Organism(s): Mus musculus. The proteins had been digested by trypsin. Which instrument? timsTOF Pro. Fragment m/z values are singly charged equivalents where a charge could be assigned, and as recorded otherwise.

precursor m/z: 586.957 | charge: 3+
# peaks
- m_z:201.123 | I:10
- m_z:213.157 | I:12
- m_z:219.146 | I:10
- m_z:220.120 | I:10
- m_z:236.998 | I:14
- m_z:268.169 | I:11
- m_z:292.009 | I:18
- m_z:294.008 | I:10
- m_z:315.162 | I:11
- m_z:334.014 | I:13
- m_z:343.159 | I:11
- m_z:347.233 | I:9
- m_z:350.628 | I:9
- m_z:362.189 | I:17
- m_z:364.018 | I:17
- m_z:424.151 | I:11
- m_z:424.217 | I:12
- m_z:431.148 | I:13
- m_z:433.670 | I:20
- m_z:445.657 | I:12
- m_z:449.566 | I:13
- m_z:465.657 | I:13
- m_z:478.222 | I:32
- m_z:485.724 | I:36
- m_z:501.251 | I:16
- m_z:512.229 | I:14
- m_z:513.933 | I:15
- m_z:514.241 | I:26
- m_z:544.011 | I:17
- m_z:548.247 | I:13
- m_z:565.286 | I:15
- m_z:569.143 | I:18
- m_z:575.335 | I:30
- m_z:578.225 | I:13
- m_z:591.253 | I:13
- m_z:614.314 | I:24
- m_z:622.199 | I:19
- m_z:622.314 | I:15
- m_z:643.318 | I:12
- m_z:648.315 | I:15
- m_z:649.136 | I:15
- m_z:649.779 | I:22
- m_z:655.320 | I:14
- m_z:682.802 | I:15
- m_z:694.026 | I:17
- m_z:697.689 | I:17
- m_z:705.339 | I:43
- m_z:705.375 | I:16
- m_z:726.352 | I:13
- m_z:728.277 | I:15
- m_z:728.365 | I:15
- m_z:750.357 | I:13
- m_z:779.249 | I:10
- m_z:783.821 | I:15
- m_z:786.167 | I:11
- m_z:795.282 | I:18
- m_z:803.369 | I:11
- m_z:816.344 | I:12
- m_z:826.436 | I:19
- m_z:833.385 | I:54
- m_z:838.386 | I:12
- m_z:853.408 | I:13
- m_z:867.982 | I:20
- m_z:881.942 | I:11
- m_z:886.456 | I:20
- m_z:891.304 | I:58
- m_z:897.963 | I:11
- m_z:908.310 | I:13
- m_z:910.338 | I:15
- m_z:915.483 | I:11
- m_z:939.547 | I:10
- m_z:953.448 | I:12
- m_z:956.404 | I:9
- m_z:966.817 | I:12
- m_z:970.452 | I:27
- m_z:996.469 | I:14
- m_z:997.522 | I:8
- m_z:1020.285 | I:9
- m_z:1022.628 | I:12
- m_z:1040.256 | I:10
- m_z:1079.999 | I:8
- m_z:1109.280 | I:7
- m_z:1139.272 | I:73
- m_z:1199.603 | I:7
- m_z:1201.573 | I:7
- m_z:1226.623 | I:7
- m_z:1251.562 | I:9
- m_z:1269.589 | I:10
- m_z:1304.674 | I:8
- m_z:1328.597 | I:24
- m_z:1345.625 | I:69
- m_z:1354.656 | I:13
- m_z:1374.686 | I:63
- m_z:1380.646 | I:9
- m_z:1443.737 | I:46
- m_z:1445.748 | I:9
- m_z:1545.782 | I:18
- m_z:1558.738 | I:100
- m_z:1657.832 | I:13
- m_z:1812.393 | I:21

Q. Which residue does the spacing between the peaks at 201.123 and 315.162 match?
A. The distance between the peaks is 114.039, which fits the residue mass of asparagine (N), 114.043.

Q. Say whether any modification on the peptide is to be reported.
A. No, nothing to report.

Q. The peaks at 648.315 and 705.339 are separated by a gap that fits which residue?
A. Taking the difference yields 57.024, in agreement with glycine (G), residue mass 57.021.

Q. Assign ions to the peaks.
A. y(4) = 501.251, y(5) = 648.315, y(6) = 705.339, y(7) = 833.385, y(8) = 970.452, y(8)++ = 485.724, y(11) = 1345.625, y(13) = 1558.738, y(14) = 1657.832, b(2) = 201.123, b(3) = 315.162, y(11)-NH3 = 1328.597

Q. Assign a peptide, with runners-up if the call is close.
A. TVNVFDIHQGFDNPR (high)